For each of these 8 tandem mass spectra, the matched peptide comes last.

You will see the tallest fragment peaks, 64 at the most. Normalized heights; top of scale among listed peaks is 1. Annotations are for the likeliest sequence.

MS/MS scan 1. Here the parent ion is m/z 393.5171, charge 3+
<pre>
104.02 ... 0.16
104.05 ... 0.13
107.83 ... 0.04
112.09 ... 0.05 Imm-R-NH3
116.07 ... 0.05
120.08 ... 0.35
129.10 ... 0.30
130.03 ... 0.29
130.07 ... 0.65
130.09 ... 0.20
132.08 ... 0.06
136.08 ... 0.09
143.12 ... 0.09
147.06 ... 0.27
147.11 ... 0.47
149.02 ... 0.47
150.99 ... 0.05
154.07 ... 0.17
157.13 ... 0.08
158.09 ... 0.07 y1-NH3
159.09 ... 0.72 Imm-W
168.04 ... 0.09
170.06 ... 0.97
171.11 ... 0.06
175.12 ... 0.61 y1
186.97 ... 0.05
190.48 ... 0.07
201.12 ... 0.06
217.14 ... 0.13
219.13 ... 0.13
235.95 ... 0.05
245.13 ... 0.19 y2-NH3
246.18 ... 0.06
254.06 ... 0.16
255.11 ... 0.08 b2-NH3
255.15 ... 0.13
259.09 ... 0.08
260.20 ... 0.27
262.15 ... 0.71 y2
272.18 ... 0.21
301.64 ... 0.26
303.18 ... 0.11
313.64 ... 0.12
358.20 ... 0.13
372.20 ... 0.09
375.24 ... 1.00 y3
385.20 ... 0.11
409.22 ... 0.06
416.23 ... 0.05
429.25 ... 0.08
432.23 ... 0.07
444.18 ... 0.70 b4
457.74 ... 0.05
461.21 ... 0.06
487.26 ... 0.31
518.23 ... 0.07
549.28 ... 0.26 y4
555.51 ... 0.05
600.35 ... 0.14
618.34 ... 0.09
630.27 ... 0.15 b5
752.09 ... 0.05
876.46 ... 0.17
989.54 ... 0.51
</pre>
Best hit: DRGDWC[+71.0371]ISR
Match confidence: good, 90%
From protein: Isoleucine--tRNA ligase (ileS, Q45477)

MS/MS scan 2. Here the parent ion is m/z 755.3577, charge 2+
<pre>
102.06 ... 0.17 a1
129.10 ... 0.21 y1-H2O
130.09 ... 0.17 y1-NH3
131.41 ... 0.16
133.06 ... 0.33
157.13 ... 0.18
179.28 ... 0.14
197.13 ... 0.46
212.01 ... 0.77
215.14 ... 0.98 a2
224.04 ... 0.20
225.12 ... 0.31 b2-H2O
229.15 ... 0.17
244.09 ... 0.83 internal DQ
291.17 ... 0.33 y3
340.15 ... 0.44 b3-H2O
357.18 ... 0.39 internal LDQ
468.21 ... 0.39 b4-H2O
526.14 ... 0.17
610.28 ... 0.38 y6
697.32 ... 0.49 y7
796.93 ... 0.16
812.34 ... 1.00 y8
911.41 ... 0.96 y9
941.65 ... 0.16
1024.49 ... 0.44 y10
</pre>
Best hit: ELDQLVDSFGDSGK
Match confidence: good, 90%
Monoisotopic mass: 1508.6995 Da; Mass error: +0.9 ppm; From protein: Cell division protein FtsX (ftsX, O34876); Order taken from the database: E1-Q4, F9-D11, S12-K14

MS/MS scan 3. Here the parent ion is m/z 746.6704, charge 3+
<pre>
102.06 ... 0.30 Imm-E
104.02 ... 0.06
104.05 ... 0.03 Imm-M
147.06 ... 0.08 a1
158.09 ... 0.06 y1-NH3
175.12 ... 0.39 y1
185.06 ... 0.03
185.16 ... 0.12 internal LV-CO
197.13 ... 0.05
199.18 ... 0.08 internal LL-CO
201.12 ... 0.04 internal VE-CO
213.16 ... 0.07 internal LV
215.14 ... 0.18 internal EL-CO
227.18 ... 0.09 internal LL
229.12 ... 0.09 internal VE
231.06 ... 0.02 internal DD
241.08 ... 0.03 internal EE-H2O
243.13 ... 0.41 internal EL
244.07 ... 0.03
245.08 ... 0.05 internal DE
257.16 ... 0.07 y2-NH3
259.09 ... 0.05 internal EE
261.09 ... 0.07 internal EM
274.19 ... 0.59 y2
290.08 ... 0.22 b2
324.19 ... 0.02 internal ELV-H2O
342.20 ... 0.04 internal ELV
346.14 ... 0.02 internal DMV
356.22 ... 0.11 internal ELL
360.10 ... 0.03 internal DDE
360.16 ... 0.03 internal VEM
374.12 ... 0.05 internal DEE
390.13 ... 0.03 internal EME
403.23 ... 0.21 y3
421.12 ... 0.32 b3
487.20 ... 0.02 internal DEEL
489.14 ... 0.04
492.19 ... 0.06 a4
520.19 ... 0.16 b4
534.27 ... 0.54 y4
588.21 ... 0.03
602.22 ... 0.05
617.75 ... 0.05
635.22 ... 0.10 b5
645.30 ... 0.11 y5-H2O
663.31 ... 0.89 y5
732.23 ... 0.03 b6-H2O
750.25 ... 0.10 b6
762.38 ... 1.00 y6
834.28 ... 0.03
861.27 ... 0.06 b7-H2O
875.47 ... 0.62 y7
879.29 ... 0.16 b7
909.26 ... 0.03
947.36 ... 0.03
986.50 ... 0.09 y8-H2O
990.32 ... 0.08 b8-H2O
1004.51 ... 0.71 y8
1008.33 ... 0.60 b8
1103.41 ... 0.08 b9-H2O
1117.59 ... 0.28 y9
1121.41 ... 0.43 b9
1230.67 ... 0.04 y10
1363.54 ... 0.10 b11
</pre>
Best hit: C[+71.0371]DMVDDEELLELVEMEVR
Match confidence: good, 90%
From protein: Elongation factor Tu (tuf, P33166)

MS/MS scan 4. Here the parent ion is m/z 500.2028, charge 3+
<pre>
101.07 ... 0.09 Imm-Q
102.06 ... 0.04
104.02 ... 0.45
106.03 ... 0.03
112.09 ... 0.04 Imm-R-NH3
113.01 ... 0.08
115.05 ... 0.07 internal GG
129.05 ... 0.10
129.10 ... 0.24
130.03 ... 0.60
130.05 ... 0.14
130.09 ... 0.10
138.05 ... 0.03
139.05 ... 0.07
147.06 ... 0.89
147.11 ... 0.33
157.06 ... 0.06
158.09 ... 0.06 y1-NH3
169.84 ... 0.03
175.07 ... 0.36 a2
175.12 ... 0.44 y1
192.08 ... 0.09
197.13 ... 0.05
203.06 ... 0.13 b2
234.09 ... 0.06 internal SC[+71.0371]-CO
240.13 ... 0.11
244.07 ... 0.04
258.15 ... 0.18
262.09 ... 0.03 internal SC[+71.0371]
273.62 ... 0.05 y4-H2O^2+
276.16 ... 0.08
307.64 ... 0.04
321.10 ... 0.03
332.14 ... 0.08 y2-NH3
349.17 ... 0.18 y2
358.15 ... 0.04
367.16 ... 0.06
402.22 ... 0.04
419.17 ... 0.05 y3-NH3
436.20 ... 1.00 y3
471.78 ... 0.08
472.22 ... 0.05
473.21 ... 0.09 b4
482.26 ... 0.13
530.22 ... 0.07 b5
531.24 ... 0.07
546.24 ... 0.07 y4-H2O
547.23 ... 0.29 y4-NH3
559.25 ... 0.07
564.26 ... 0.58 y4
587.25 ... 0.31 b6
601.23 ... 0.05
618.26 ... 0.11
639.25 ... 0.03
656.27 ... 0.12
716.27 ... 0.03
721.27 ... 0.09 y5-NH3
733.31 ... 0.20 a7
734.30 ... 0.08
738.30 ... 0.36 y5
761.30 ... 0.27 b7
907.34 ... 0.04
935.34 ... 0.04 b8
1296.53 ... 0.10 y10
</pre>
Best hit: DSNRGGC[+71.0371]C[+71.0371]QSC[+71.0371]R
Match confidence: good, 90%
From protein: tRNA hydroxylation protein P1 (trhP1, O32034)

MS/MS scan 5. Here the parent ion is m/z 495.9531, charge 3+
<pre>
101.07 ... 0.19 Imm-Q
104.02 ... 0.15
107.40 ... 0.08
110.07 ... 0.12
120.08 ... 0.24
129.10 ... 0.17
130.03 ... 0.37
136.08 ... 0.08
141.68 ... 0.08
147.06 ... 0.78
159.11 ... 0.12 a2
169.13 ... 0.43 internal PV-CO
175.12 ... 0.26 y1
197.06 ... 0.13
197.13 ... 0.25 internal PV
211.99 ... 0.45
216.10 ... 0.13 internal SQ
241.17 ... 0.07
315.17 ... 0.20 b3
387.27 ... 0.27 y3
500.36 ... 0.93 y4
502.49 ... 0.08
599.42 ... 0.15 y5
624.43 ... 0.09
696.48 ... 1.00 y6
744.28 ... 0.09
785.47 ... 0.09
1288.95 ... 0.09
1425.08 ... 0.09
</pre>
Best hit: VSQLSTC[+71.0371]PVLIVR
Match confidence: good, 90%
From protein: Universal stress protein YxiE (yxiE, P42297)

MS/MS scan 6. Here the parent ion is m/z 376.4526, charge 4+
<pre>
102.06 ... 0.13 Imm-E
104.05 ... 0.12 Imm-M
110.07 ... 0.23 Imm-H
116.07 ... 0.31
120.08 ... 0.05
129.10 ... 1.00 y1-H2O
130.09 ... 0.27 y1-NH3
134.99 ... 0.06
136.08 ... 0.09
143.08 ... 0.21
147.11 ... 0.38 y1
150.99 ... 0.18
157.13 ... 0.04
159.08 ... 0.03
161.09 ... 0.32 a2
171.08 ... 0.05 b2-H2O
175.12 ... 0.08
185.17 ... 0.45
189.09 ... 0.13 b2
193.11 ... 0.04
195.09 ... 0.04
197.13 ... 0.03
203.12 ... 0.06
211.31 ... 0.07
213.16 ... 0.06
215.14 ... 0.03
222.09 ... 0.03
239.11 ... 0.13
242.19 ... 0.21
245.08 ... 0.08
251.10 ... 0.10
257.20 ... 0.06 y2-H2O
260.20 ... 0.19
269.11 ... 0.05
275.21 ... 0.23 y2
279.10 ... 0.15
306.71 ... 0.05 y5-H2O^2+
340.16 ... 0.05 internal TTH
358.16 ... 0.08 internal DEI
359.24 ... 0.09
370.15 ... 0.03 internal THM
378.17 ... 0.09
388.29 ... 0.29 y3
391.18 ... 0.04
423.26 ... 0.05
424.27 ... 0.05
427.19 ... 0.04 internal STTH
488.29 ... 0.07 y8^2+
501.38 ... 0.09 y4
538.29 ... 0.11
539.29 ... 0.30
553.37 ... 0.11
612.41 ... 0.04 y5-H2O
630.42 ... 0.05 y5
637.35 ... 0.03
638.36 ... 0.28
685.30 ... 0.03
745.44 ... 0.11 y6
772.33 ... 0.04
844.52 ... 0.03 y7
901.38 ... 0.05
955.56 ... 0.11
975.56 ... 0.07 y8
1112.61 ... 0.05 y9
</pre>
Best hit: TSTTHMVDEILKK
Match confidence: firm, 99%
Monoisotopic mass: 1501.7810 Da; Mass error: +0.2 ppm; From protein: UDP-N-acetylmuramoyl-L-alanyl-D-glutamate--2,6-diaminopimelate ligase (murE, Q03523); Order taken from the database: T1-S2

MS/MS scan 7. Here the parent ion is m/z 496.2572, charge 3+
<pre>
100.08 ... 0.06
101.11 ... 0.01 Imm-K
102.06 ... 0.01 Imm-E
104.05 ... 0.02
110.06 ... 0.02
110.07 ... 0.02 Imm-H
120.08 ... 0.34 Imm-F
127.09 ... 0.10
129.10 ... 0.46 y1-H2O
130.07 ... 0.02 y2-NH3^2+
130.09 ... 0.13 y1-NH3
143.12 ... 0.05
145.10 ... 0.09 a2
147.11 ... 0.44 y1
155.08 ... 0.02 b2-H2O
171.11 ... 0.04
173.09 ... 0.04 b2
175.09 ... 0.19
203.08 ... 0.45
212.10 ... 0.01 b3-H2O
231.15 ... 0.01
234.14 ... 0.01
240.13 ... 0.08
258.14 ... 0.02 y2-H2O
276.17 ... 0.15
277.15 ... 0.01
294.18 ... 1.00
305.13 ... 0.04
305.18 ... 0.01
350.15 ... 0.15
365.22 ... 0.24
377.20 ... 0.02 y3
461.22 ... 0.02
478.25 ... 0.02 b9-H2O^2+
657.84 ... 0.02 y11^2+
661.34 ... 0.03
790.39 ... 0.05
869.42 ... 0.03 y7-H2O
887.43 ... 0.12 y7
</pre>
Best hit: ATGLEKPEFHTEK
Match confidence: good, 90%
Monoisotopic mass: 1485.7464 Da; Mass error: +2.3 ppm; From protein: Uncharacterized zinc protease YmxG (ymxG, Q04805); Order taken from the database: A1-T2, G3-K6, P7-H10, T11-E12

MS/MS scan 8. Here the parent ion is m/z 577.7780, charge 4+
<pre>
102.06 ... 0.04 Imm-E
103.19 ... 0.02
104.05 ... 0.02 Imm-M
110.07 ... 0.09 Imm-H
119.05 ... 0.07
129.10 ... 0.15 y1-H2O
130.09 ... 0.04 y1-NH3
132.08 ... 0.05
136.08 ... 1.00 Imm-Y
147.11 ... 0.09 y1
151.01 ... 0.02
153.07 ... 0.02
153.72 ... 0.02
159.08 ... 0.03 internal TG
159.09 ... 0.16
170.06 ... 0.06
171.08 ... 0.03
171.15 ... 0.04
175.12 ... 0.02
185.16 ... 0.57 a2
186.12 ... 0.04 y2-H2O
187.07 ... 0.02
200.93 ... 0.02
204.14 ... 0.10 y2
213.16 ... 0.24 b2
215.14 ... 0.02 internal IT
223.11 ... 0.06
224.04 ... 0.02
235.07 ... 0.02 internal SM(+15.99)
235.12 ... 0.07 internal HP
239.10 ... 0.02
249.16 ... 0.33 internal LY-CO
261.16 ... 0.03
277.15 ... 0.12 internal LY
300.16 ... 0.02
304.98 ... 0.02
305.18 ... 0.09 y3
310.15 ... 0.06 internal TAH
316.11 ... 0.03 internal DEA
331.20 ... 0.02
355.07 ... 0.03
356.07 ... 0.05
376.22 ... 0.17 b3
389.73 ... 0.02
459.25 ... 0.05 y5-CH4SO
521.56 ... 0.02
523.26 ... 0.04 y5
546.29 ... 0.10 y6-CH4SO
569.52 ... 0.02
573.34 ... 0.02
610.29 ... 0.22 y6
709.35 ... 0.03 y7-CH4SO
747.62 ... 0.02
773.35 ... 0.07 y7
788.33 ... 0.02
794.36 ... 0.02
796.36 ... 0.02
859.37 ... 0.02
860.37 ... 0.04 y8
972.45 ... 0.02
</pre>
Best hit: VLYITAHPHDEATSYSM(+15.99)ATGK
Match confidence: good, 90%
Monoisotopic mass: 2307.0841 Da; Mass error: -0.5 ppm; From protein: FMN-dependent NADH:quinone oxidoreductase 2 (azoR2, O32224); Order taken from the database: V1-L2, I4-T13, M17-A18

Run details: Species sampled: Bacillus subtilis subsp. subtilis str. 168. Proteins were subjected to digestion with trypsin. The instrument used was Q Exactive.